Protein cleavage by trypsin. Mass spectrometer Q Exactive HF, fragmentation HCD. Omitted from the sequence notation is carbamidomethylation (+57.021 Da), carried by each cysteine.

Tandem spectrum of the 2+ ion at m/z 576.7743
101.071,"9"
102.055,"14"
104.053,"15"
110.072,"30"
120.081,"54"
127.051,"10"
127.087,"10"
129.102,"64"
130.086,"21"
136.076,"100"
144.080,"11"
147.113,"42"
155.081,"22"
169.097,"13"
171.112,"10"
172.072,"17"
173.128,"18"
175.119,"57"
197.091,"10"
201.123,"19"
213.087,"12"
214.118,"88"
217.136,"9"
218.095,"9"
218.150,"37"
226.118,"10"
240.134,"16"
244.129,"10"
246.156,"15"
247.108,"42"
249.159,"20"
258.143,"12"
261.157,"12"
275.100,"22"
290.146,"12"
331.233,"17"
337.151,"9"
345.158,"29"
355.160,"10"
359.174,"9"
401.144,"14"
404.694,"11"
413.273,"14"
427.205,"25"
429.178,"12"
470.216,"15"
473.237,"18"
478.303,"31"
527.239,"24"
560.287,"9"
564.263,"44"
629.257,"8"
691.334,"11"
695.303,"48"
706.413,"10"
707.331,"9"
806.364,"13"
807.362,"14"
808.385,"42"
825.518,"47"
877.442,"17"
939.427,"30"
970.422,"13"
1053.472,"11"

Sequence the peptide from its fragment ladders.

Since the precursor at m/z 576.7743 has charge 2+, its neutral mass is 1151.534 Da.

The y series goes from the C-terminus, and its starting value is water plus a proton (19.018):
y1 175.119: +156.101 = R
y2 290.146: +115.027 = D
y3 427.205: +137.059 = H
y4 564.263: +137.058 = H
y5 695.303: +131.040 = M
y6 808.385: +113.082 = L/I
y7 939.427: +131.042 = M
y8 1053.472: +114.045 = N
MH+ minus the last y ion: 99.07 = V

b-ion series, N-terminus onward, starting at 1.007 (a proton):
b2 214.118: +213.111 = a gap that could be G + R, or N + V
b3 345.158: +131.040 = M

The spectrum is assigned to VNMLMHHDR, calculated mass 1151.533 Da. The masses do not tell L from I, so that choice is not read from the ladders.

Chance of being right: 0.99
Fragment matches:
104.053 → immonium M
110.072 → immonium H
175.119 → y1
197.091 → b2-NH3
214.118 → b2
290.146 → y2
345.158 → b3
355.160 → b6-NH3^2+
359.174 → NML internal
404.694 → y6^2+
427.205 → y3
470.216 → y7^2+
527.239 → y8^2+
564.263 → y4
695.303 → y5
808.385 → y6
939.427 → y7
1053.472 → y8